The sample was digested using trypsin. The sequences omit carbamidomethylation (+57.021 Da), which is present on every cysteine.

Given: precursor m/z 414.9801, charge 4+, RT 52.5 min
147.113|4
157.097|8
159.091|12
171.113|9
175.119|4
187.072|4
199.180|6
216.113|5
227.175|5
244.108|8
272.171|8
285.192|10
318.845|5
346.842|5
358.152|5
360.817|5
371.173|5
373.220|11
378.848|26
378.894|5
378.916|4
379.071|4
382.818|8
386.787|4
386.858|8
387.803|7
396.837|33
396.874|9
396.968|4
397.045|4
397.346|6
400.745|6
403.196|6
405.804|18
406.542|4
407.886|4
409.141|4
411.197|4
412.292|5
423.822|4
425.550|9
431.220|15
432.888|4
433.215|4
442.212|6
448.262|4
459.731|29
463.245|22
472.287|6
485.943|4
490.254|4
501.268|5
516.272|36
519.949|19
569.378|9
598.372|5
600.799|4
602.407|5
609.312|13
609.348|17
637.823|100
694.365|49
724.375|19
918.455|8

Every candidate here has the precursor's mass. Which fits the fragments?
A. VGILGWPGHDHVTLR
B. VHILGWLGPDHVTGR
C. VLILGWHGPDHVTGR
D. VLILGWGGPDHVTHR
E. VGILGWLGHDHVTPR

Candidate E.

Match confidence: 99%
Fragment ions: 175.119 -> y(1) +R, 272.171 -> y(2) +P, 373.220 -> y(3) +T, 472.287 -> y(4) +V, 609.348 -> y(5) +H, 724.375 -> y(6) +D, 431.220 -> y(7)^2 +H, 918.455 -> y(8) +G, 459.731 -> y(8)^2, 516.272 -> y(9)^2 +L, 609.312 -> y(10)^2 +W, 406.542 -> y(10)^3, 637.823 -> y(11)^2 +G, 425.550 -> y(11)^3, 694.365 -> y(12)^2 +L, 463.245 -> y(12)^3, 519.949 -> y(14)^3 +GI, 157.097 -> b(2) +VG, 600.799 -> y(10)-NH3^2, 171.113 -> int. GI, 199.180 -> int. IL-CO, 216.113 -> int. GW-CO, 227.175 -> int. IL, 244.108 -> int. GW, 159.091 -> immonium W